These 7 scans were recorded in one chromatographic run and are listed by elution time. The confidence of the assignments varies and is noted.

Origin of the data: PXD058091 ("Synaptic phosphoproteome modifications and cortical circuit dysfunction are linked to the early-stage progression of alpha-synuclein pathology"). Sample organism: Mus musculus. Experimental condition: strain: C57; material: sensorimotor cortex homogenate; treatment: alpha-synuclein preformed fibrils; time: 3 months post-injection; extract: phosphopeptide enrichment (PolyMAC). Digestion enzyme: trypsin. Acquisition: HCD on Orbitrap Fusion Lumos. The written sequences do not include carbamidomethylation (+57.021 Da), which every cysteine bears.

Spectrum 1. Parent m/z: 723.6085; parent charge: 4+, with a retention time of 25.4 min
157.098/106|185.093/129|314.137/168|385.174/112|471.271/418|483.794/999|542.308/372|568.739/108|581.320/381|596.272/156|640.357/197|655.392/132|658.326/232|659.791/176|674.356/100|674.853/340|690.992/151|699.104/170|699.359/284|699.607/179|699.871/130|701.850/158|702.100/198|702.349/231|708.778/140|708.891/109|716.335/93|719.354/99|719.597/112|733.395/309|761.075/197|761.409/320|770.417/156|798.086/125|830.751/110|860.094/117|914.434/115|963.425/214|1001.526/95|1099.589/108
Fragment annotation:
483.79,y8++
640.36,y11++ +PTD
708.89,y12++ +H
1001.53,y17++
1099.59,y19++ +PV
733.40,y19+++
860.09,y22+++ +AQT[Phospho]
701.85,y24++++ +PE
185.09,b2 +SP
314.14,b3 +E
385.17,b4 +A
963.43,b17++
596.27,b6-H3PO4
914.43,b17-H3PO4++
157.10,a2
719.35,precursor-NH3++++
702.10,y24++++ iso1
702.35,y24++++ iso2
ID: SPEAQT[Phospho]PVQEEAKHPTDIRPPEQVK, probability 90%

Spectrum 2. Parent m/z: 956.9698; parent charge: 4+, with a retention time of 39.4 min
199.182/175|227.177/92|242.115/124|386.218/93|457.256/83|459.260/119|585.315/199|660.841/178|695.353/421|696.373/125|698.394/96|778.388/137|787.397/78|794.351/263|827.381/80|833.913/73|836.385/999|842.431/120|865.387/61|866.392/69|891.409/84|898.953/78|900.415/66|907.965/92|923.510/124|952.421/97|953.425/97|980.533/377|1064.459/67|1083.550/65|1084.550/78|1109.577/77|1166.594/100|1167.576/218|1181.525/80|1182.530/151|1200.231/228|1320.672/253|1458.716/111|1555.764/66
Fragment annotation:
1200.23,y34+++
900.42,y34++++
227.18,b2 +LI
1555.76,b31-H3PO4++
199.18,a2
ID: LIAAS[Phospho]SRPNQAGSEGQLVLSSSQSEESDLGEEGKKR, probability 10%; or LIAASSRPNQAGSEGQLVLSSSQSEES[Phospho]DLGEEGKKR, probability 10%; or LIAASS[Phospho]RPNQAGSEGQLVLSSSQSEESDLGEEGKKR, probability 10%; or LIAASSRPNQAGSEGQLVLS[Phospho]SSQSEESDLGEEGKKR, probability 5%; or none of these, probability 65%
Localization is not certain.

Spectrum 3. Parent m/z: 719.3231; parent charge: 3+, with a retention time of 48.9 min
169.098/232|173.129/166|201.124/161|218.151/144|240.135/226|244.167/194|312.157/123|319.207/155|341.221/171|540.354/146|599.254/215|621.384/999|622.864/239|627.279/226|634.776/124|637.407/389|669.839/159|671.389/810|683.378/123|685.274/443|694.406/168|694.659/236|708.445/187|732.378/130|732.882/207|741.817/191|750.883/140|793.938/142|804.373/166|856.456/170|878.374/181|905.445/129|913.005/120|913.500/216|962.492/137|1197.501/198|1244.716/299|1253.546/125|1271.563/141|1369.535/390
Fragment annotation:
1369.54,y11
685.27,y11++
741.82,y12++ +L
878.37,y14++ +SW
201.12,b2 +IS
1271.56,y11-H3PO4
312.16,b3-H2O
173.13,a2
ID: ISEASWLPEEHYSSS[Phospho]PEK, probability 25%; or ISEASWLPEEHYS[Phospho]SSPEK, probability 15%; or ISEASWLPEEHY[Phospho]SSSPEK, probability 10%; or ISEASWLPEEHYSS[Phospho]SPEK, probability 10%; or none of these, probability 40%
Localization is not certain.

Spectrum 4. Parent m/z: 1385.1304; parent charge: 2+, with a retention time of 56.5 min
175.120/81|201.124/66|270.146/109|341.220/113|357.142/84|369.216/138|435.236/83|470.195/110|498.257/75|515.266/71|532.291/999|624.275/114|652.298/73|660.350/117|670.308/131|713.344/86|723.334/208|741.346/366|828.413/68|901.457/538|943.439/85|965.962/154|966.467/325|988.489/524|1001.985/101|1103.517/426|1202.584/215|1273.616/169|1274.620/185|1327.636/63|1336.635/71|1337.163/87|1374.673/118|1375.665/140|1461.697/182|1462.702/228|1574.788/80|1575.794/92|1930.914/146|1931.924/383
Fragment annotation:
175.12,y1 +R
435.24,y3 +PY
532.29,y4 +P
660.35,y5 +Q
901.46,y8 +PGS
988.49,y9 +S
1103.52,y10 +D
1202.58,y11 +V
1273.62,y12 +A
1374.67,y13 +T
1461.70,y14 +S
1574.79,y15 +L
1930.91,y19
965.96,y19++
201.12,b2 +TV
515.27,y4-NH3
270.15,b3-H3PO4
369.22,b4-H3PO4
498.26,b5-H3PO4
670.31,b7-H3PO4
741.35,b8-H3PO4
357.14,internal-PGSD
966.47,y19++ iso1
1274.62,y12 iso1
1375.67,y13 iso1
1462.70,y14 iso1
1575.79,y15 iso1
ID: TVS[Phospho]VEGDAPGSDLSTAVDSPGSQPPYR, probability 90%; or T[Phospho]VSVEGDAPGSDLSTAVDSPGSQPPYR, probability 5%
Localization is not certain.

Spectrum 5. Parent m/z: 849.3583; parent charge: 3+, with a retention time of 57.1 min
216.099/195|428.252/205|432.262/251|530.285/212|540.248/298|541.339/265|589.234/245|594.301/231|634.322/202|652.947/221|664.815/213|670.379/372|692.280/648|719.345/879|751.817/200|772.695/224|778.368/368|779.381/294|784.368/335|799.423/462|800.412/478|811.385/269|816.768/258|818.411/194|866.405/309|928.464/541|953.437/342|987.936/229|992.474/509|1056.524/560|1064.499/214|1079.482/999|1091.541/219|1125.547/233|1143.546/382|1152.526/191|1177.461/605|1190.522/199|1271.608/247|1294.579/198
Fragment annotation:
432.26,y3 +WVK
634.32,y5 +SD
428.25,b4
541.34,b5 +L
670.38,b6 +E
799.42,b7 +E
928.46,b8 +E
1056.52,b9 +Q
1143.55,b10 +S
1271.61,b11 +Q
779.38,y6-H2O
866.41,y7-H3PO4
953.44,y8-H3PO4
1177.46,y10-H3PO4
589.23,y10-H3PO4++
1125.55,b10-H2O
216.10,internal-QS
ID: KVAELEEEQSQGS[Phospho]SS[Phospho]YSDWVK, probability 65%; or KVAELEEEQSQGS[Phospho]SSYS[Phospho]DWVK, probability 20%; or KVAELEEEQSQGS[Phospho]S[Phospho]SYSDWVK, probability 5%
Localization is not certain.

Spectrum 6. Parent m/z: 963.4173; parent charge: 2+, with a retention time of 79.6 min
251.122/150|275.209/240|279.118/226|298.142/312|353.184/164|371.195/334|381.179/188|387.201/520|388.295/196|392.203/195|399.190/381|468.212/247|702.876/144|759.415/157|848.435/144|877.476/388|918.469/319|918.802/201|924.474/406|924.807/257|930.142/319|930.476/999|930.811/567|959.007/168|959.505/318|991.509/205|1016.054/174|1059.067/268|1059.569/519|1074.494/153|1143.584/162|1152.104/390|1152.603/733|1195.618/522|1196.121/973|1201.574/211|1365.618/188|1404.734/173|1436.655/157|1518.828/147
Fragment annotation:
387.20,y3 +PDR
279.12,b2 +MF
392.20,b3 +L
1074.49,y9-H3PO4
1365.62,y11-H3PO4
1436.66,y12-H3PO4
251.12,a2
ID: MFLAYQDQS[Phospho]FDIPDR, probability 90%

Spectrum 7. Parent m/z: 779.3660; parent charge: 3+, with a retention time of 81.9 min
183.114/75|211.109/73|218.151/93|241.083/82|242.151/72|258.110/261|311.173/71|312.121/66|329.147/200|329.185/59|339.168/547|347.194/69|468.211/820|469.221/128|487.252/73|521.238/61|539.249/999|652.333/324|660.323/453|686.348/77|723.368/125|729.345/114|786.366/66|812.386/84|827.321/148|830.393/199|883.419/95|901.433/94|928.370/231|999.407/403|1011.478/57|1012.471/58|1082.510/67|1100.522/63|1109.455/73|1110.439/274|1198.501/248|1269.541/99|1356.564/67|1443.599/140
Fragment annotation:
218.15,y2 +AK
347.19,y3 +E
660.32,y6 +PTD
827.32,y7 +S[Phospho]
928.37,y8 +T
999.41,y9 +A
1198.50,y11 +AQ
1269.54,y12 +A
1356.56,y13 +S
1443.60,y14 +S
211.11,b2 +[Gln->pyro-Glu]-QV
339.17,b3 +Q
468.21,b4 +E
539.25,b5 +A
652.33,b6 +I
723.37,b7 +A
329.19,y3-H2O
729.35,y7-H3PO4
830.39,y8-H3PO4
901.43,y9-H3PO4
1109.46,y10-H2O
1110.44,y10-NH3
1100.52,y11-H3PO4
521.24,b5-H2O
183.11,a2
311.17,a3
242.15,internal-IAG
258.11,internal-QE
329.15,internal-QEA
ID: [Gln->pyro-Glu]-QVQEAIAGISSAAQATS[Phospho]PTDEAK, probability 99%